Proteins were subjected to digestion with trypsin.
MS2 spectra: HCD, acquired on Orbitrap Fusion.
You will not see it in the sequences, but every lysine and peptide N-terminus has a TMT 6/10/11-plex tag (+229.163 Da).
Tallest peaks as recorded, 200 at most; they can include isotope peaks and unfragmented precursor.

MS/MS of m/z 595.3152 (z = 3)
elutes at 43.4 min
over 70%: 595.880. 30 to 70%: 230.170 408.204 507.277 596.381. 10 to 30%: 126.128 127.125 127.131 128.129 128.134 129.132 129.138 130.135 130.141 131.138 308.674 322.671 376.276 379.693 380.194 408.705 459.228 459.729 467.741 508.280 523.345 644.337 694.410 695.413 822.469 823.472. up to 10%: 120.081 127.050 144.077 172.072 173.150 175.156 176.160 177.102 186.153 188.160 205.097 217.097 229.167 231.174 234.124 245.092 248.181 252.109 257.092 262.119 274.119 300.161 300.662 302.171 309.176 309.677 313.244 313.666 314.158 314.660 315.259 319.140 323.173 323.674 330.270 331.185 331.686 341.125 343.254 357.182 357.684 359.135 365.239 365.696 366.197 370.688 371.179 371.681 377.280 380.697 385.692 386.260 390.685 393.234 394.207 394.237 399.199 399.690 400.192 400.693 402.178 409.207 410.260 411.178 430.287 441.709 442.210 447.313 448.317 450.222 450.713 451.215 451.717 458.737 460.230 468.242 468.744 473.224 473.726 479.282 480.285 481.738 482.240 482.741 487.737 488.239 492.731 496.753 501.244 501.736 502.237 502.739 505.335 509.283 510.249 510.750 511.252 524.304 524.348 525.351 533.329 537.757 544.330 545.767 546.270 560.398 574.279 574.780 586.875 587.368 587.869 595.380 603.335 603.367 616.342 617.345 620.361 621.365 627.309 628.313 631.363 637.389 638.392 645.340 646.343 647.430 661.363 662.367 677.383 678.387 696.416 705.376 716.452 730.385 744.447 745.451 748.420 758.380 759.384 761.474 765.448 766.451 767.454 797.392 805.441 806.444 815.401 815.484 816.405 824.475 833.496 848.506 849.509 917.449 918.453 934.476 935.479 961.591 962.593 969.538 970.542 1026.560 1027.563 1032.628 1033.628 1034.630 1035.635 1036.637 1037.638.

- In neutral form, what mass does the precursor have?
  1782.924 Da, from (m/z − 1.00728) × 3.

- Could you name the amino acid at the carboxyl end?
  K, that is, lysine.

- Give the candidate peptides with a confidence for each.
  1. YNHNGFGAGNFK	0.99

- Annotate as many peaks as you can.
  * 507.28 = b2
* 230.17 = intact tag
* 408.20 = b5(2+)
* 376.28 = y1
* 379.69 = b4(2+)
* 408.71 = b5(2+) M+1
* 694.41 = y4
* 322.67 = b3(2+)
* 523.35 = y2
* 129.14 = tag reporter
* 380.19 = b4(2+) M+1
* 822.47 = y6
* 130.14 = tag reporter
* 127.13 = tag reporter
* 644.34 = b3
* 129.13 = tag reporter
* 131.14 = tag reporter
* 508.28 = b2 M+1
* 128.13 = tag reporter
* 128.13 = tag reporter
* 130.14 = tag reporter
* 695.41 = y4 M+1
* 126.13 = tag reporter
* 127.13 = tag reporter
* 823.47 = y6 M+1
* 323.17 = b3(2+) M+1
* 510.75 = b7(2+) M+1
* 510.25 = b7(2+)
* 616.34 = a3
* 502.24 = b7-NH3(2+) M+1
* 637.39 = y3
* 501.74 = b7-NH3(2+)
* 393.23 = b1
* 399.69 = b5-NH3(2+)
* 765.45 = y5
* 120.08 = imm. F
* 645.34 = b3 M+1
* 524.35 = y2 M+1
* 377.28 = y1 M+1
* 400.19 = b5-NH3(2+) M+1
* 479.28 = a2
* 766.45 = y5 M+1
* 409.21 = b5(2+) M+2
* 371.18 = b4-NH3(2+)
* 617.35 = a3 M+1
* 638.39 = y3 M+1
* 172.07 = int(NG)
* 677.38 = y4-NH3
* 482.24 = b6(2+) M+1
* 481.74 = b6(2+)
* 231.17 = intact tag M+1
* 370.69 = b4-H2O(2+)
* 758.38 = b4
* 1027.56 = y8 M+1
* 371.68 = b4-NH3(2+) M+1
* 399.20 = b5-H2O(2+)
* 511.25 = b7(2+) M+2
* 824.48 = y6 M+2
* 365.24 = a1
* 1026.56 = y8
* 380.70 = b4(2+) M+2
* 815.40 = b5
* 473.22 = b6-NH3(2+)
* 805.44 = y6-NH3
* 473.73 = b6-NH3(2+) M+1
* 314.16 = b3-NH3(2+)
* 696.42 = y4 M+2
* 970.54 = y7 M+1
* 502.74 = b7-NH3(2+) M+2
* 678.39 = y4-NH3 M+1
* 969.54 = y7
* 620.36 = y3-NH3
* 252.11 = int(NH)
* 509.28 = b2 M+2
* 627.31 = b3-NH3
* 394.24 = b1 M+1
* 759.38 = b4 M+1
* 806.44 = y6-NH3 M+1
* 816.41 = b5 M+1
* 319.14 = int(NGF)
* 205.10 = int(GF)
* 480.29 = a2 M+1
* 323.67 = b3(2+) M+2
* 177.10 = int(GF-CO)
* 546.27 = b8(2+) M+1
* 262.12 = int(NF)
* 501.24 = b7-H2O(2+)
* 545.77 = b8(2+)
* 313.67 = b3-H2O(2+)
* 646.34 = b3 M+2
* 400.69 = b5-NH3(2+) M+2
* 574.78 = b9(2+) M+1
* 314.66 = b3-NH3(2+) M+1
* 628.31 = b3-NH3 M+1
* 767.45 = y5 M+2
* 525.35 = y2 M+2
* 505.34 = y2-H2O
* 144.08 = int(NG-CO)
* 797.39 = b5-H2O
* 748.42 = y5-NH3
* 621.37 = y3-NH3 M+1
* 574.28 = b9(2+)
* 482.74 = b6(2+) M+2
* 234.12 = int(NF-CO)
* 730.39 = a4